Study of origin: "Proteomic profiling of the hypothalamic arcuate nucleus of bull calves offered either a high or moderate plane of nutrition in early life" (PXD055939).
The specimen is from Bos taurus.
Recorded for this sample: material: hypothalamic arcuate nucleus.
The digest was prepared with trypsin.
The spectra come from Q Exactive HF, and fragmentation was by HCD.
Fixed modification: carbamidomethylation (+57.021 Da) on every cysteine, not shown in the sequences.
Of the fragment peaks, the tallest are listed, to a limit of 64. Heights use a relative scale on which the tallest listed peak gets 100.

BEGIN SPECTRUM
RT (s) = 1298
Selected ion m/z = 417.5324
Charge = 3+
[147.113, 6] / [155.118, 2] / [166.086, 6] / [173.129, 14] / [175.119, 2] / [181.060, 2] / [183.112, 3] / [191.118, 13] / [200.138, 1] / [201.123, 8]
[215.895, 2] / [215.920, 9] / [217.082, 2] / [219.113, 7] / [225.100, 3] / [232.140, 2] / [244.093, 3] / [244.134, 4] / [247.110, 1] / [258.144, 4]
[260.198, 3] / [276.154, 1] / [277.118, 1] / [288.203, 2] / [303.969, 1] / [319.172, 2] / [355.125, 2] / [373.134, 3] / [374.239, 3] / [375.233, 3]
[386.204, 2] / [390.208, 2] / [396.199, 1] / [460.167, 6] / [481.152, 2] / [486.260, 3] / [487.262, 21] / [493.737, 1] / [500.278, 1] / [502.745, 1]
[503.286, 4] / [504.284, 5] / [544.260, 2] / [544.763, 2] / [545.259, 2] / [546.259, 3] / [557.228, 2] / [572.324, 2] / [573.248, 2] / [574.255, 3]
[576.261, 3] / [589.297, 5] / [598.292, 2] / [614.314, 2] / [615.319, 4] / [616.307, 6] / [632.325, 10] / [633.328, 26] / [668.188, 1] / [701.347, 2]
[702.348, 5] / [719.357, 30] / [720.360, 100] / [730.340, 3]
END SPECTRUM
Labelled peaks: y1 +K at 147.113, y2 +E at 276.154, y7²⁺ at 502.745, y8²⁺ +M(+15.99) at 576.261, b2 +VM(+15.99) at 247.110, y2-H2O at 258.144, y7-H2O²⁺ at 493.737, y8-CH4SO²⁺ at 544.260, b2-CH4SO at 183.112, a2 at 219.113, p-CH4SO³⁺ at 396.199, y8-CH4SO²⁺ M+1 at 544.763
Peptide: VM(+15.99)EQEWREK (strong, 90%)
Mods: oxidation on M2
Formula: C53H83N15O18S
Precursor error: -0.6 ppm
Bonds covered: 4 of 8
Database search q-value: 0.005
Stretches of unproven order: E3-R7